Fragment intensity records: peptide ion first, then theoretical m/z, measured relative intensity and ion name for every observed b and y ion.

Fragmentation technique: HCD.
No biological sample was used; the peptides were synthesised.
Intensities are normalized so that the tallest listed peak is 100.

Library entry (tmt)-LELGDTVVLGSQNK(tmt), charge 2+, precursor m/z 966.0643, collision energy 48
343.254 80 b1
376.276 25 y1
472.297 100 b2
490.319 16 y2
585.381 18 b3
618.377 4 y3
642.402 10 b4
705.409 5 y4
757.429 69 b5
762.431 8 y5
858.477 27 b6
875.515 4 y6
957.545 11 b7
974.583 2 y7
1056.614 4 b8

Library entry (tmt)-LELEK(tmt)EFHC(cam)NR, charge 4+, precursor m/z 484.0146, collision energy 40
175.119 28 y1
289.162 16 y2
293.629 45 y4^2
343.254 33 b1
367.164 7 y5^2
449.193 100 y3
472.297 88 b2
536.344 54 b5^2
585.381 42 b3
586.251 55 y4
600.866 64 b6^2
610.314 8 y7^2
674.400 12 b7^2
674.835 3 y8^2
714.424 23 b4
733.320 19 y5
795.898 5 y10^2
862.362 9 y6

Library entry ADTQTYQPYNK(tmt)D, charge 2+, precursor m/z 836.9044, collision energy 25
416.178 7 b4
517.225 9 b5
605.346 9 y3
680.289 9 b6
770.386 5 b11^2
808.347 10 b7
865.462 100 y5
993.520 17 y6
1156.584 14 y7
1257.631 10 y8

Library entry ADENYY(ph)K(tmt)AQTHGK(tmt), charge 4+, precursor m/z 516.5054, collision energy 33
187.071 41 b2
285.682 39 y3^2
316.114 6 b3
336.206 23 y4^2
376.276 9 y1
400.235 6 y5^2
409.924 38 y7^3
430.157 3 b4
433.297 55 y2
435.753 29 y6^2
490.934 69 y8^3
545.288 100 y9^3
570.356 23 y3
583.303 65 y10^3
614.382 3 y7^2
626.317 34 y11^3
664.659 36 y12^3
671.404 17 y4
735.897 4 y8^2
870.500 4 y6

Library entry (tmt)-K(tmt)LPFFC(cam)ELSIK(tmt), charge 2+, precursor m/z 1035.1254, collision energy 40
376.276 43 y1
489.360 15 y2
546.354 4 b5^2
576.392 23 y3
587.428 100 b1
626.370 6 b6^2
689.476 13 y4
690.891 11 b7^2
700.512 33 b2
747.433 4 b8^2
790.949 2 b9^2
797.565 2 b3
818.518 5 y5
944.633 9 b4
978.549 8 y6
1091.702 5 b5
1125.618 6 y7
1251.732 3 b6
1272.686 3 y8
1369.739 17 y9
1380.775 7 b7
1482.823 5 y10
1493.859 3 b8
1580.891 3 b9

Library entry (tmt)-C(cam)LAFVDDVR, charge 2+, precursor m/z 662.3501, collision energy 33
175.119 13 y1
274.187 100 y2
389.214 11 y3
390.201 14 b1
503.285 10 b2
574.322 15 b3
721.390 14 b4
820.459 3 b5
821.415 3 y7
935.486 14 b6
1050.513 64 b7
1149.581 2 b8

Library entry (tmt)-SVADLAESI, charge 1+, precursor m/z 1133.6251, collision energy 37
219.134 1 y2
317.202 29 b1
416.271 22 b2
487.308 14 b3
602.335 100 b4
715.419 21 b5
786.456 13 b6
915.498 7 b7
1002.531 2 b8

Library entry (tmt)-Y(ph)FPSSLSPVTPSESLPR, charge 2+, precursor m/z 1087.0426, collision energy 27
175.119 9 y1
272.172 58 y2
385.256 10 y3
472.288 40 y4
473.200 51 b1
601.330 7 y5
620.268 76 b2
688.362 3 y6
777.412 3 y15^2
785.415 80 y7
804.353 13 b4
850.946 9 y16^2
886.463 42 y8
891.385 7 b5
985.531 6 y9
1004.469 31 b6
1082.584 100 y10
1091.501 43 b7
1169.616 47 y11
1282.700 13 y12
1287.622 28 b9
1369.732 13 y13
1388.670 9 b10
1456.764 4 y14
1553.817 43 y15
1700.885 16 y16
1701.797 13 b13
1901.914 5 b15

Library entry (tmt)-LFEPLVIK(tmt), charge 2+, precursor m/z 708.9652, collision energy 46
343.254 100 b1
376.276 56 y1
489.360 36 y2
490.323 41 b2
588.428 16 y3
619.365 40 b3
701.512 4 y4
716.418 14 b4
798.565 15 y5
829.502 13 b5
927.608 2 y6
928.570 4 b6
1074.676 1 y7

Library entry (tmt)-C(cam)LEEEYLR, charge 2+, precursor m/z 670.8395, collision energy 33
175.119 100 y1
288.203 8 y2
390.201 40 b1
451.266 50 y3
503.285 18 b2
580.309 34 y4
632.328 47 b3
709.352 30 y5
761.370 46 b4
838.394 12 y6
890.413 98 b5
951.478 23 y7
1053.476 51 b6
1166.560 22 b7